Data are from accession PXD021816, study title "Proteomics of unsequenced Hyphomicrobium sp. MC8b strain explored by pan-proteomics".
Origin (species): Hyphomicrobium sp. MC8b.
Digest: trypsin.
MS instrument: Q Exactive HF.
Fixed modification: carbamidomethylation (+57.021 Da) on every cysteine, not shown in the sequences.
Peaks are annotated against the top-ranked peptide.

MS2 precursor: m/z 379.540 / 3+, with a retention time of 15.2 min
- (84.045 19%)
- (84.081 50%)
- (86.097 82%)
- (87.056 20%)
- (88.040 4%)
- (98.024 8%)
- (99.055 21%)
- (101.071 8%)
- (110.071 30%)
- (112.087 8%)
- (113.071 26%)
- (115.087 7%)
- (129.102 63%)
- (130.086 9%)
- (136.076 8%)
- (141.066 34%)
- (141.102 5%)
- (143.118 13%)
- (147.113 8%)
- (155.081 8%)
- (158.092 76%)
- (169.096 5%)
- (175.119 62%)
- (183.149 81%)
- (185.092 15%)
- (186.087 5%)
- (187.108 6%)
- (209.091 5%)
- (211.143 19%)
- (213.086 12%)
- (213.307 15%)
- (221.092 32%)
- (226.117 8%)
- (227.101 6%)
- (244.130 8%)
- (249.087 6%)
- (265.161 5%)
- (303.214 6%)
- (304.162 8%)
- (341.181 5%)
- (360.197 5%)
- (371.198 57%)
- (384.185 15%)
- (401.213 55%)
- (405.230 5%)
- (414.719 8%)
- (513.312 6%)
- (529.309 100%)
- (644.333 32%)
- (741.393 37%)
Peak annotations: {"175.12": "y1 +R", "304.16": "y2 +E", "401.21": "y3 +P", "529.31": "y4 +K", "265.16": "y4^2", "644.33": "y5 +D", "741.39": "y6 +P", "371.20": "y6^2", "186.09": "b2 +NA", "384.19": "y3-NH3", "87.06": "a1", "158.09": "a2", "141.10": "AP-CO internal", "169.10": "AP internal", "183.15": "PL-CO internal", "185.09": "PD-CO internal", "209.09": "PE-H2O internal", "211.14": "PL internal", "213.09": "PD internal", "227.10": "PE internal", "244.13": "DK internal", "341.18": "PDK internal", "84.05": "immonium E-H2O", "84.08": "immonium K-NH3", "86.10": "immonium L/I", "88.04": "immonium D", "112.09": "immonium R-NH3"}
Call: NAPLPDKPER [99%]
Mods: none
Elemental formula: C49H81N15O16
Theoretical neutral mass: 1135.5986 Da
Explained intensity: 70%
Backbone bonds with an ion: 7 of 9
Order not shown by the fragments: N1-A2, P3-L4